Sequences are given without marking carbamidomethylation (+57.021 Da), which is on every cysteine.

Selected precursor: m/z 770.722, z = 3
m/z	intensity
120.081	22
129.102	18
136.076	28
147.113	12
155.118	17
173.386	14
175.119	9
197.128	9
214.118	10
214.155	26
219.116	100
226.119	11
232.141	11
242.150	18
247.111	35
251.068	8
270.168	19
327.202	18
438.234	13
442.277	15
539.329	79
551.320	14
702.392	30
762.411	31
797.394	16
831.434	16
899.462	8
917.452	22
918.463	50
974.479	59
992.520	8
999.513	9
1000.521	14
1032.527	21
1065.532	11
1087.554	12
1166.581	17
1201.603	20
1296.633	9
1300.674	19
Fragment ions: 120.081 [F immonium] | 136.076 [Y immonium] | 175.119 [y1] | 197.128 [VP internal] | 219.116 [a2] | 232.141 [y2] | 247.111 [b2] | 270.168 [y5++] | 327.202 [PTK internal] | 442.277 [y4] | 539.329 [y5] | 702.392 [y6] | 831.434 [y7] | 918.463 [y8] | 1000.521 [y18-CH4SO++] | 1032.527 [y18++] | 1065.532 [y9] | 1166.581 [y10]
Peptide: M[+15.9949]VPTKPM[+15.9949]VVETFSEYPPLGR
Conf.: 99%
Lower-ranked matches: none
Theoretical neutral mass: 2309.1436 Da
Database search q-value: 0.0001

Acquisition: Conditions of this sample: organism: human gut microbiota; material: fecal microbes (stool). The sample was digested using trypsin. Instrument: Orbitrap Fusion; fragmentation: HCD.